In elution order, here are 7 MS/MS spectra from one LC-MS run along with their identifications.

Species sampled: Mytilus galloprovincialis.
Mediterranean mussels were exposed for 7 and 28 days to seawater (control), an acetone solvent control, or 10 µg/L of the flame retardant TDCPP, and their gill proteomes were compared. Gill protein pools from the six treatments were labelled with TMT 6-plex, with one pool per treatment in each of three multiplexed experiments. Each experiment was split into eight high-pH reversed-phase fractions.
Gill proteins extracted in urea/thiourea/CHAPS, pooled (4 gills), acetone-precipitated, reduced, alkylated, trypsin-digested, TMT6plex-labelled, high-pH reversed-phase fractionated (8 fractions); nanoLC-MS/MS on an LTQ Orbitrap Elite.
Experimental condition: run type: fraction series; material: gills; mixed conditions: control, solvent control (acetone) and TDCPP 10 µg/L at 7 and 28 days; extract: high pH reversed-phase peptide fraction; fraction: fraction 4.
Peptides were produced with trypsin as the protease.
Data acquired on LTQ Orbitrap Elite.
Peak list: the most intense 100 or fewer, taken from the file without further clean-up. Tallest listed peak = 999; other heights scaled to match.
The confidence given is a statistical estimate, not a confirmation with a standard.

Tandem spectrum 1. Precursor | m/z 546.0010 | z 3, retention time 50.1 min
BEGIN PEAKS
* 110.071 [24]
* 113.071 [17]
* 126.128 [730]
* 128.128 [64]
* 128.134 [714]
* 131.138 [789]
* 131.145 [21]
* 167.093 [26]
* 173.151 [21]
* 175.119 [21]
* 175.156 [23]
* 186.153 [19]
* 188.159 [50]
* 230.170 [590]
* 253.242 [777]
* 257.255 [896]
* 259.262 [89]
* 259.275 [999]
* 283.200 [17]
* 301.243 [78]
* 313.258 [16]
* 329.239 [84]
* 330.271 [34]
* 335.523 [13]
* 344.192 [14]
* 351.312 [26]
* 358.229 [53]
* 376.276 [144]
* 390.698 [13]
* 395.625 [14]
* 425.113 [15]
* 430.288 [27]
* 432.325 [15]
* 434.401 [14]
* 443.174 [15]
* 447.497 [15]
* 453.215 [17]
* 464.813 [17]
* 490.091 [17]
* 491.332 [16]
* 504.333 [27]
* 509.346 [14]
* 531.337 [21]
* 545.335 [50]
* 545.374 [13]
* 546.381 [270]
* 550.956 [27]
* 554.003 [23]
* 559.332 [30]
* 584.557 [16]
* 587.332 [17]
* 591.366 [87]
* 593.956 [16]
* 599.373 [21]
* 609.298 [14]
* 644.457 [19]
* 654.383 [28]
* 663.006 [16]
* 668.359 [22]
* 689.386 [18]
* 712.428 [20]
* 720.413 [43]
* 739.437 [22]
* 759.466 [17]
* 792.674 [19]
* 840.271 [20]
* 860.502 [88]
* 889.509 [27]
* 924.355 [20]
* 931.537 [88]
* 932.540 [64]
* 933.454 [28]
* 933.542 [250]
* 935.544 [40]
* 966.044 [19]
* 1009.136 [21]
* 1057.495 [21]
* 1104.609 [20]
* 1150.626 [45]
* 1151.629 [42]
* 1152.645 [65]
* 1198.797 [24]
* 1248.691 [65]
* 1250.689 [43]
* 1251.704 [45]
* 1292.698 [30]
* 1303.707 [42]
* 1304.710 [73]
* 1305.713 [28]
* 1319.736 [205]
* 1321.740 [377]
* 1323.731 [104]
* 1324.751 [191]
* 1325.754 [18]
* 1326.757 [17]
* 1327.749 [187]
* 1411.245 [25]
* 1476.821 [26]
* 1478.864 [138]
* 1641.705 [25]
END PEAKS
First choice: (+229.16)-VTEK(+229.16)ESQK(+229.16)
Reliability: 90%
Chemical formula: C63[13C]12H129N14[15N]3O22; Mass error: -0.0 ppm; Intensity explained: 35%
Annotated peaks:
reporter 126.128
reporter 128.128
reporter 128.134
reporter 131.138
reporter 131.145
cleaved tag 230.170
a1 301.243
b1 329.239
y1 376.276
b2 430.288
y2 504.333
a3 531.337
b3 559.332
y3 591.366
y7(2+) 654.383
y4 720.413

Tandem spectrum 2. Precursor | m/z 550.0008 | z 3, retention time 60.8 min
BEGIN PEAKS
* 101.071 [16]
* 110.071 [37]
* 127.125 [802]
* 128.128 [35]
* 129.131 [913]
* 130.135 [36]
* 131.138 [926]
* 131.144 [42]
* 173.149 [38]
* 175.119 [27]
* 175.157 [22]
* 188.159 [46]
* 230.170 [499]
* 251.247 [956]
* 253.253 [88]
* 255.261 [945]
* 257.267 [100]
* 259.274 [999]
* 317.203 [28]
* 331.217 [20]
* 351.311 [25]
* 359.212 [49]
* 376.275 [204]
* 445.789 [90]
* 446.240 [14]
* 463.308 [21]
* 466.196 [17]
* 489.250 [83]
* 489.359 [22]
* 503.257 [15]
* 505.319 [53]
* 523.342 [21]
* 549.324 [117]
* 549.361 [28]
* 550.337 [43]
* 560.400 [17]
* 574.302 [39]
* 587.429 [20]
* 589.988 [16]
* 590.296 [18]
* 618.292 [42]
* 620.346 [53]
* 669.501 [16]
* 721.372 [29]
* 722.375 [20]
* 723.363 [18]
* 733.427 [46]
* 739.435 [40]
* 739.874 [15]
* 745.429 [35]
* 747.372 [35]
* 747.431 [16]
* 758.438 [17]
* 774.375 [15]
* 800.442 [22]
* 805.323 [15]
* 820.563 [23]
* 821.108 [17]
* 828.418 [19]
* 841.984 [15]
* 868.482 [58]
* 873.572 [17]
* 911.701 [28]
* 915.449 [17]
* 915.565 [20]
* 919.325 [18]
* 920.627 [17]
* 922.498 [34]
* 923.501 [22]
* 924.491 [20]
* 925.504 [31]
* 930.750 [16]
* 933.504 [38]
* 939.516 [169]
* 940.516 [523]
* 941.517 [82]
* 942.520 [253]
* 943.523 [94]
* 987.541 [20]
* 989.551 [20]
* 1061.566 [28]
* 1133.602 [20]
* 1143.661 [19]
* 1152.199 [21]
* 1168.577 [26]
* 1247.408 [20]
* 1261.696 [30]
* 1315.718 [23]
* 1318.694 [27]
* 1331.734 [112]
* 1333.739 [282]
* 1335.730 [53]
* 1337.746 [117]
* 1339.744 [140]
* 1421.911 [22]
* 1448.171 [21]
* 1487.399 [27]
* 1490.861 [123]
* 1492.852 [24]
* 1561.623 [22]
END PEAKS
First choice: (+229.16)-K(+229.16)QAEIDEK(+229.16)
Reliability: 90%
Chemical formula: C64[13C]12H129N14[15N]3O22; Mass error: -0.4 ppm; Intensity explained: 35%
Annotated peaks:
imm(Q) 101.071
reporter 127.125
reporter 128.128
reporter 129.131
reporter 130.135
reporter 131.138
reporter 131.144
cleaved tag 230.170
y1 376.275
y2 505.319
b1 587.429
y3 620.346
y4 733.427
b4 915.565
y6 933.504
y7 1061.566
b6 1143.661

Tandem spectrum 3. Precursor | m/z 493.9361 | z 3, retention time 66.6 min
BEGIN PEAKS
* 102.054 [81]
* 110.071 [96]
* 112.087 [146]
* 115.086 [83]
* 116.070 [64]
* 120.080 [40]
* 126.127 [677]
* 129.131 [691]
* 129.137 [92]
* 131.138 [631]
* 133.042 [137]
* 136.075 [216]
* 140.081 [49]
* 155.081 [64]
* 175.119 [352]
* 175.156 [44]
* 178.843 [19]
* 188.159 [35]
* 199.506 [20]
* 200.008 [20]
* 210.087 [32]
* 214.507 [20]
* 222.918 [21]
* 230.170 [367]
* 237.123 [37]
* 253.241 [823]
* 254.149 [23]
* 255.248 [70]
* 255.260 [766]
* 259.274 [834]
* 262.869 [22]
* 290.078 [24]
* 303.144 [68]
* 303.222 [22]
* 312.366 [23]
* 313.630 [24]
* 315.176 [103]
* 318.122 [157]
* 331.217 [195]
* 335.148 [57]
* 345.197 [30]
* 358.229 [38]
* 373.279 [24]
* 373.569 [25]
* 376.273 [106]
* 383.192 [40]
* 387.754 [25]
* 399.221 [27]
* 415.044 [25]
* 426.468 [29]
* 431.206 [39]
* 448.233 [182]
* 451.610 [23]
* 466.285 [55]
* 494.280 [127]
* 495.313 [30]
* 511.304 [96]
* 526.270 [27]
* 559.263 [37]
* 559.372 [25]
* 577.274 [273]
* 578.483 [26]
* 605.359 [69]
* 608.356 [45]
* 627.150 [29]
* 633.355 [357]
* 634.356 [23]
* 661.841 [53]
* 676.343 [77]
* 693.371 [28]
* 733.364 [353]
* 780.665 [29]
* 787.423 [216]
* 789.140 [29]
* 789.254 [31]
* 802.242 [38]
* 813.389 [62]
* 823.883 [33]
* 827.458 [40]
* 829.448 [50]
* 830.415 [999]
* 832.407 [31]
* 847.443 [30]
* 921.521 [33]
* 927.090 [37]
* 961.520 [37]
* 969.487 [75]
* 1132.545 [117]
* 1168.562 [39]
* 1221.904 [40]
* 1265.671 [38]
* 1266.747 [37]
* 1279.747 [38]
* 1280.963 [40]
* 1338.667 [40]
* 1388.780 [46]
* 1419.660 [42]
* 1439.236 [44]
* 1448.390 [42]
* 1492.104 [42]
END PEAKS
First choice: (+229.16)-TYRPGVELC(+57.02)R
Reliability: 99%
Chemical formula: C61[13C]4H107N18[15N]O18S; Mass error: -0.1 ppm; Intensity explained: 57%
Annotated peaks:
imm(E) 102.054
imm(R-17) 112.087
reporter 126.127
reporter 129.131
reporter 129.137
reporter 131.138
imm(C(cam)) 133.042
imm(Y) 136.075
y1 175.119
cleaved tag 230.170
int(PGV) 254.149
a1 303.222
y2-17 318.122
b1 331.217
y2 335.148
int(PGVE) 383.192
int(GVEL) 399.221
y3-17 431.206
y3 448.233
a2 466.285
y4-18 559.263
y4 577.274
b3-17 633.355
b3-17 M+1 634.356
y5 676.343
y6 733.364
b5-17 787.423
y7-17 813.389
y7 830.415
y8-17 969.487
y9-17 1132.545

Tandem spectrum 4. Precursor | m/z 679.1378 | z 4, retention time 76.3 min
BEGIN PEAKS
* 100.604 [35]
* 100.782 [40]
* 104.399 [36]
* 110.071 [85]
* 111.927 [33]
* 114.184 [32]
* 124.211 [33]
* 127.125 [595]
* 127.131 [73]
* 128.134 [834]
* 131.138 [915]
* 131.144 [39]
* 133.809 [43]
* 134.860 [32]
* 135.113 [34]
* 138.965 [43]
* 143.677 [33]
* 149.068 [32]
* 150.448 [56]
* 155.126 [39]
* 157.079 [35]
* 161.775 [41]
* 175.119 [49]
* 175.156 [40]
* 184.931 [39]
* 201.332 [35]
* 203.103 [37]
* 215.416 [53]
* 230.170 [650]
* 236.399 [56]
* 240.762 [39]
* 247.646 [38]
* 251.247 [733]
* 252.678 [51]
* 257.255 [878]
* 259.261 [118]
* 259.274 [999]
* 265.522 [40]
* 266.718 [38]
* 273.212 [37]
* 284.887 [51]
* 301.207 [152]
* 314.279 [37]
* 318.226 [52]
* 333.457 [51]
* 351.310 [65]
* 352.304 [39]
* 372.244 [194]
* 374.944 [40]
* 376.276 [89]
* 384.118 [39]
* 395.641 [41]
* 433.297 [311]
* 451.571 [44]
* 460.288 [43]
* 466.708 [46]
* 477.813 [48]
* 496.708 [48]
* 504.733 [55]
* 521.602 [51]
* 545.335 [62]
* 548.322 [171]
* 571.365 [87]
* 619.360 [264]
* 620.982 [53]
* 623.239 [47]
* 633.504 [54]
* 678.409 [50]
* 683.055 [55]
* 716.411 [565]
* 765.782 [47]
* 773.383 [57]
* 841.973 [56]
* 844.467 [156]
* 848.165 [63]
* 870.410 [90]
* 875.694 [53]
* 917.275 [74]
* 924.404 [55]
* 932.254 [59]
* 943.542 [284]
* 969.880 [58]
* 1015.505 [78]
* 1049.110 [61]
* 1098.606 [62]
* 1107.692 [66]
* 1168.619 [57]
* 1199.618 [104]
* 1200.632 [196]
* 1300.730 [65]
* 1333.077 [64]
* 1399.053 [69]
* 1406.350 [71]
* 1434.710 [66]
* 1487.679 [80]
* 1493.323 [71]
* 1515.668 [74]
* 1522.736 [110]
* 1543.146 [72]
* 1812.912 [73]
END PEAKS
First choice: (+229.16)-AAPGGGDDK(+229.16)K(+229.16)ADVGAPADGK(+229.16)
Reliability: 99%
Chemical formula: C106[13C]16H201N27[15N]4O37; Mass error: +0.1 ppm; Intensity explained: 43%
Annotated peaks:
reporter 127.125
reporter 127.131
reporter 128.134
reporter 131.138
reporter 131.144
cleaved tag 230.170
a1 273.212
b1 301.207
b2 372.244
y1 376.276
y2 433.297
y3 548.322
y4 619.360
y5 716.411
y7 844.467
b8 870.410
y8 943.542

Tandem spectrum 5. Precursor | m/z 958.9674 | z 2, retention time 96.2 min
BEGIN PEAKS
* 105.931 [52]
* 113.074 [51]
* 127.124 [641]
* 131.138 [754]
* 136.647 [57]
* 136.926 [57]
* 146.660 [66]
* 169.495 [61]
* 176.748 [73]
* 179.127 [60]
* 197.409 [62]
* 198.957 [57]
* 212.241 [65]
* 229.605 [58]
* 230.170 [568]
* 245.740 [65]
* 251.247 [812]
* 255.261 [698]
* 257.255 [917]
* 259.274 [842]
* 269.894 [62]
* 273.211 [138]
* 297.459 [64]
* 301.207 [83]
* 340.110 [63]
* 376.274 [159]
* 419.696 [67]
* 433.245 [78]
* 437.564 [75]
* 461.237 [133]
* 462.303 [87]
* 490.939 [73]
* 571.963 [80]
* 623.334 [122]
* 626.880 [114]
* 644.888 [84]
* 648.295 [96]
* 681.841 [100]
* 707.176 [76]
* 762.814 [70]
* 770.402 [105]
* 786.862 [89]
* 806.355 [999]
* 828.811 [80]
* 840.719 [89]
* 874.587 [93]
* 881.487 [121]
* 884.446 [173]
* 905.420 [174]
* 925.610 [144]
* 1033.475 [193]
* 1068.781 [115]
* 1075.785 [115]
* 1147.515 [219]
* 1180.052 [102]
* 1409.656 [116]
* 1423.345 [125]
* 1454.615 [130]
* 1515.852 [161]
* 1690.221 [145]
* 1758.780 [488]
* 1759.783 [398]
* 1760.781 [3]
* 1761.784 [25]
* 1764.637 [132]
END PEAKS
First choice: (+229.16)-AC(+57.02)TEDVQNFC(+57.02)SK(+229.16)
Reliability: 99%
Chemical formula: C74[13C]8H131N19[15N]2O27S2; Mass error: +1.5 ppm; Intensity explained: 38%
Annotated peaks:
reporter 127.124
reporter 131.138
cleaved tag 230.170
a1 273.211
b1 301.207
y1 376.274
a2 433.245
b2 461.237
y3 623.334
y4 770.402
b5 806.355
y5 884.446
b6 905.420
b7 1033.475
b8 1147.515
b10 1454.615

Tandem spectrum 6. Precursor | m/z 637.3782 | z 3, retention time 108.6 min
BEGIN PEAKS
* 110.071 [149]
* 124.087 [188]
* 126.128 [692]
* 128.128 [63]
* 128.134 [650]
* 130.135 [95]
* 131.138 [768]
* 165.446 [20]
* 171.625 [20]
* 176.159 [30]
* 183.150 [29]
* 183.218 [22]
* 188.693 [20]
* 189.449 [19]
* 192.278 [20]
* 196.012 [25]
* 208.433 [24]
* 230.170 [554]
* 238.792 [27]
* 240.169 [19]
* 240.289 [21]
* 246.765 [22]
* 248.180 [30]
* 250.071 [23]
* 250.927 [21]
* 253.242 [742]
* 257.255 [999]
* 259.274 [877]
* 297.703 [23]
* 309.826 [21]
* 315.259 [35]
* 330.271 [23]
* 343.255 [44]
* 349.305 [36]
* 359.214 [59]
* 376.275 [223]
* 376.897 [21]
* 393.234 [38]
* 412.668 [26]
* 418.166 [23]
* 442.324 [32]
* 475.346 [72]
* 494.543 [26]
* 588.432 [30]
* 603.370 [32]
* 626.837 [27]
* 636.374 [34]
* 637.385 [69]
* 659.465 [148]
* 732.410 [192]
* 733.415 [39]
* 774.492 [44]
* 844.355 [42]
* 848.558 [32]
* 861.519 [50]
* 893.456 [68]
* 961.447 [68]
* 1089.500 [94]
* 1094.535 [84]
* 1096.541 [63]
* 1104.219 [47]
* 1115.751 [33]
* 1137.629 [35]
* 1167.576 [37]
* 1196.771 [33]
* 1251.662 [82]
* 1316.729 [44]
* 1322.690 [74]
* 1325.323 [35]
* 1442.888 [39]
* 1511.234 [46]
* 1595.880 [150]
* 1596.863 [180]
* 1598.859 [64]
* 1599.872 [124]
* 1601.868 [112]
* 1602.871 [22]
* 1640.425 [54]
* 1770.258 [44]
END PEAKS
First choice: (+229.16)-EGK(+229.16)EFSDALVK(+229.16)
Reliability: 90%
Chemical formula: C78[13C]12H147N16[15N]3O25; Mass error: -0.1 ppm; Intensity explained: 39%
Annotated peaks:
reporter 126.128
reporter 128.128
reporter 128.134
reporter 130.135
reporter 131.138
cleaved tag 230.170
b1 359.214
y1 376.275
y2 475.346
y3 588.432
y4 659.465
y5 774.492
y6 861.519
y8 1137.629
b7 1251.662
b8 1322.690

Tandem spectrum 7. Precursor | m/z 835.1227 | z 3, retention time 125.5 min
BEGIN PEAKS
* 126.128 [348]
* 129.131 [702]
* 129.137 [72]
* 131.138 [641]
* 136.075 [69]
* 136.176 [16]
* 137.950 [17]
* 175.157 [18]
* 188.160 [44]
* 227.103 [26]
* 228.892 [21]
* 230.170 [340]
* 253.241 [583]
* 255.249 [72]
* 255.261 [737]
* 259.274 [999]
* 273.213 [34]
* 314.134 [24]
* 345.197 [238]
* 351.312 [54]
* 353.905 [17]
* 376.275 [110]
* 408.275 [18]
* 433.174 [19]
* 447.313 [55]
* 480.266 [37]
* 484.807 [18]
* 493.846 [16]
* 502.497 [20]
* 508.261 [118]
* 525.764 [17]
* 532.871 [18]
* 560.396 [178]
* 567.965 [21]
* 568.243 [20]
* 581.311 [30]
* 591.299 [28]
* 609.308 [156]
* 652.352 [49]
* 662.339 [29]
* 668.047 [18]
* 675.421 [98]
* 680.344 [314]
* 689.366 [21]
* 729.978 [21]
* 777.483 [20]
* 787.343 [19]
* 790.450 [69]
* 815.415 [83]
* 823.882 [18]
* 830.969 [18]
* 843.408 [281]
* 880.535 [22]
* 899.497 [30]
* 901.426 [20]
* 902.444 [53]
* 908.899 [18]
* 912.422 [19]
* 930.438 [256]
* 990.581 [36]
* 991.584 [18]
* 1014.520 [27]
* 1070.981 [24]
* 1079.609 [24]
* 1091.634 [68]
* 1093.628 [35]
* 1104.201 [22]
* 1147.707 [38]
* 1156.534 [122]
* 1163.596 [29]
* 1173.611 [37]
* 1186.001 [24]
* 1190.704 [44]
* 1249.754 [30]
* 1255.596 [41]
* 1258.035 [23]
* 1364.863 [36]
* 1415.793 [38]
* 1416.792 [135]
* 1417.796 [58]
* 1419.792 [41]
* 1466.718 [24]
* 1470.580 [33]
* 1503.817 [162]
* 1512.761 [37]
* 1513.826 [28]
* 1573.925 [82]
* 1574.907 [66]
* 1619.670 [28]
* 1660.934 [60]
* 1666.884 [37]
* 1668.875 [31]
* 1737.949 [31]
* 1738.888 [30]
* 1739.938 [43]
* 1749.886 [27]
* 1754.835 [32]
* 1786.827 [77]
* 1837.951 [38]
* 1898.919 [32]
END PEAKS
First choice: (+229.16)-DYTAYSPEVTK(+229.16)DDLAK(+229.16)
Reliability: 99%
Chemical formula: C104[13C]12H182N21[15N]3O36; Mass error: +0.0 ppm; Intensity explained: 51%
Annotated peaks:
reporter 126.128
reporter 129.131
reporter 129.137
reporter 131.138
imm(Y) 136.075
cleaved tag 230.170
int(SPE) 314.134
b1 345.197
y1 376.275
y2 447.313
a2 480.266
b2 508.261
y3 560.396
a3 581.311
b3-18 591.299
b3 609.308
a4 652.352
b4-18 662.339
y4 675.421
b4 680.344
int(TK(+229.16)DD) 689.366
y5 790.450
a5 815.415
b5 843.408
int(PEVTK(+229.16)D) 899.497
a6 902.444
b6-18 912.422
b6 930.438
y6 1147.707
b8 1156.534
b9 1255.596
y10 1573.925